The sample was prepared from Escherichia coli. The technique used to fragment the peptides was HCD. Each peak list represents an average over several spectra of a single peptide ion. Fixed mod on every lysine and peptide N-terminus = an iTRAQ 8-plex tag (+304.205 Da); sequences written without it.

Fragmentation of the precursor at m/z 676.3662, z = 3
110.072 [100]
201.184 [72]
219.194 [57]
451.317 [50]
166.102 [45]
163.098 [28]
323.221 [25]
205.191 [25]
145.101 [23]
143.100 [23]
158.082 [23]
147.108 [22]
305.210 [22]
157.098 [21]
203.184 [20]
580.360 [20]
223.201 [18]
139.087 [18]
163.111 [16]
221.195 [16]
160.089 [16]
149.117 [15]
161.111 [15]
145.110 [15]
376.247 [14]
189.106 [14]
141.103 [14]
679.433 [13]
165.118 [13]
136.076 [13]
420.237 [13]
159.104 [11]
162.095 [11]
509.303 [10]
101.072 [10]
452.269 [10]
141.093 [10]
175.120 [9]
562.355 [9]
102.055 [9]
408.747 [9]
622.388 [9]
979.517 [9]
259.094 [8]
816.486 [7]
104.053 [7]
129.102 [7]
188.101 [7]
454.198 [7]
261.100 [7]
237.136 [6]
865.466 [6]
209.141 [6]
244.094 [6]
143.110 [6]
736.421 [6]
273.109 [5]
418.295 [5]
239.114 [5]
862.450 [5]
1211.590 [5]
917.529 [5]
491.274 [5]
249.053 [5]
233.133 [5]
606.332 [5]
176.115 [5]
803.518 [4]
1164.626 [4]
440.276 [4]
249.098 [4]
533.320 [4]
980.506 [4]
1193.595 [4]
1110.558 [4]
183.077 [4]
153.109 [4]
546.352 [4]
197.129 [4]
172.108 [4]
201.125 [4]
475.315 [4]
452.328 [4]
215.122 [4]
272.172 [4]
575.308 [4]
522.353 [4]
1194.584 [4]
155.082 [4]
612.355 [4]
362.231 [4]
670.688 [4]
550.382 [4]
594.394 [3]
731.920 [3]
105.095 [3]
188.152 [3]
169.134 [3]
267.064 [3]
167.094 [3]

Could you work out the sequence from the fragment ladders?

The precursor at m/z 676.3662, charge 3+, has a neutral mass of 2026.077 Da.

y ladder (C-terminus first), start = water + proton (19.018):
y1 451.317: +432.299 = K(+304.21)
y2 580.360: +129.043 = E
y3 679.433: +99.073 = V
y4 816.486: +137.053 = H
y5 917.529: +101.043 = T
From the last y ion to the intact peptide (MH+): 1109.56 = a stretch that the mass alone does not identify

Beginning at a proton (1.007), read the b ions from the N-terminus:
b1 452.269: +451.262 = F with the terminal +304.21
b2 509.303: +57.034 = G
b3 622.388: +113.085 = L/I
b4 736.421: +114.033 = N
b5 865.466: +129.045 = E
b6 979.517: +114.051 = N
b7 1110.558: +131.041 = M
b8 1211.590: +101.032 = T

Spectrum assigned to FGINENMTHVEK (calc. 2026.077 Da). The masses do not tell L from I, so that choice is not read from the ladders.

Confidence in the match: high
Matched peaks:
| m/z | ion |
|---|---|
| 102.055 | imm(E) |
| 104.053 | imm(M) |
| 110.072 | imm(H) |
| 305.210 | cleaved tag |
| 408.747 | y4++ |
| 451.317 | y1 |
| 452.269 | b1 |
| 452.328 | y1 iso1 |
| 509.303 | b2 |
| 562.355 | y2-H2O |
| 580.360 | y2 |
| 594.394 | a3 |
| 622.388 | b3 |
| 670.688 | precursor-NH3+++ |
| 679.433 | y3 |
| 736.421 | b4 |
| 816.486 | y4 |
| 865.466 | b5 |
| 917.529 | y5 |
| 979.517 | b6 |
| 980.506 | b6 iso1 |
| 1110.558 | b7 |
| 1193.595 | b8-H2O |
| 1194.584 | b8-NH3 |
| 1211.590 | b8 |